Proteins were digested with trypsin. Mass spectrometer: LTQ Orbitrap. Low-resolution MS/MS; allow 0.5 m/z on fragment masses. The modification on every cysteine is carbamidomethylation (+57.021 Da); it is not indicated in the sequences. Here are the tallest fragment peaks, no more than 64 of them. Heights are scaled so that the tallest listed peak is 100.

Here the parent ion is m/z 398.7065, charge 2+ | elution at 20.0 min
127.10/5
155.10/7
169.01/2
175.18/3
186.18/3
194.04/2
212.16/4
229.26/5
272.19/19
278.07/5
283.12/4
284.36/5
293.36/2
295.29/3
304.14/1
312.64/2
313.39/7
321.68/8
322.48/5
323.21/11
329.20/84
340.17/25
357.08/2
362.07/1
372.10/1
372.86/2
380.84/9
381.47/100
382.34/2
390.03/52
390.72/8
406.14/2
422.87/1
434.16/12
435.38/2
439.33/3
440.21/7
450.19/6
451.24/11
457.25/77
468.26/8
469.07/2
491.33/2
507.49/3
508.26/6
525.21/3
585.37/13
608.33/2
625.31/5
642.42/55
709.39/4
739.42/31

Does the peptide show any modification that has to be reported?
No, none to report.

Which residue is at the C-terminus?
Arginine, R.

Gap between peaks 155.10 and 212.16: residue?
Gap 57.06: glycine (G), residue mass 57.02.

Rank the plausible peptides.
GPGQQGPR, 0.99

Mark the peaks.
329.20 -> y3, 457.25 -> y4, 642.42 -> y6, 390.03 -> prec-H2O++, 739.42 -> y7, 340.17 -> b4, 272.19 -> y2, 585.37 -> y5, 451.24 -> b5-NH3, 323.21 -> b4-NH3, 468.26 -> b5, 321.68 -> y6++, 155.10 -> b2, 508.26 -> b6-NH3, 450.19 -> b5-H2O, 127.10 -> a2, 625.31 -> y6-NH3, 229.26 -> y4++, 212.16 -> b3, 525.21 -> b6, 175.18 -> y1, 194.04 -> b3-H2O, 469.07 -> b5 isotope